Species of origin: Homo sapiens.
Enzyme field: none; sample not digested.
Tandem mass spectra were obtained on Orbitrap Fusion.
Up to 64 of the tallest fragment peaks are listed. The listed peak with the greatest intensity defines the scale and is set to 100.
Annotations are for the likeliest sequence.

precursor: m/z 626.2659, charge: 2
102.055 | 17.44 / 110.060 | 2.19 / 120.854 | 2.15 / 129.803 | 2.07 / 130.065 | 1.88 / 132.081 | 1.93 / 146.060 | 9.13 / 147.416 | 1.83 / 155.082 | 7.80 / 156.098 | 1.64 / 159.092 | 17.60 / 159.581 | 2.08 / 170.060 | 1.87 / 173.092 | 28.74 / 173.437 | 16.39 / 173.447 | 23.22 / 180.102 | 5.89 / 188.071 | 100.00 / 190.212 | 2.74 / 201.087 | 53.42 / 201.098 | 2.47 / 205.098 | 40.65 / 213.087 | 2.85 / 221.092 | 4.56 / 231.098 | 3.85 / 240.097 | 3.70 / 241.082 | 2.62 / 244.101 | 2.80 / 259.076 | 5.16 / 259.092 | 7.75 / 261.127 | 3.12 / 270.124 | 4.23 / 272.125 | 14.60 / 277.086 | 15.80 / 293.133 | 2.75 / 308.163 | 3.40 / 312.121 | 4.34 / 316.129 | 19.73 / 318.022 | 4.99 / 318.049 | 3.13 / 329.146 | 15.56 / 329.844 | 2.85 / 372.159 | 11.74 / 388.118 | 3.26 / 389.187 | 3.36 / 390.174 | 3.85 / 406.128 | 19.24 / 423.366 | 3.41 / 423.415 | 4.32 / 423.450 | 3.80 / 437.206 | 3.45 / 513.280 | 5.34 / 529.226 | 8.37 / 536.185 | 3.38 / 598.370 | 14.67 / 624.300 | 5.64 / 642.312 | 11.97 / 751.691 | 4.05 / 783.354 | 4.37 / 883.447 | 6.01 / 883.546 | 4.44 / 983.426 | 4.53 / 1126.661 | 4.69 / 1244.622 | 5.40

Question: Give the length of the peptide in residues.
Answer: 10 residues in total.

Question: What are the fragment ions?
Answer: y1+ (205.098); b2+ (201.087); b3+ (272.125); b5+ (529.226); b6+ (642.312); y2-H2O+ (316.129); b6-H2O+ (624.300); a2+ (173.092); int AEQ (329.146); int M(ox)EE-H2O (388.118); int QLM(ox) (389.187); int M(ox)EE (406.128); imm(E) (102.055); imm(W) (159.092)

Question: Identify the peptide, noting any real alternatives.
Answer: AEAEQLM(ox)EEW
Probability correct: 99%
Other contenders: n/a

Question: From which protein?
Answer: Protein flightless-1 homolog (FLII, Q13045), residues 891 to 900.

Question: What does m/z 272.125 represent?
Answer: The peak at m/z 272.125 is assigned to b3+, which represents the first 3 residues (AEA), charge 1+.

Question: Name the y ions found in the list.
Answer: y1.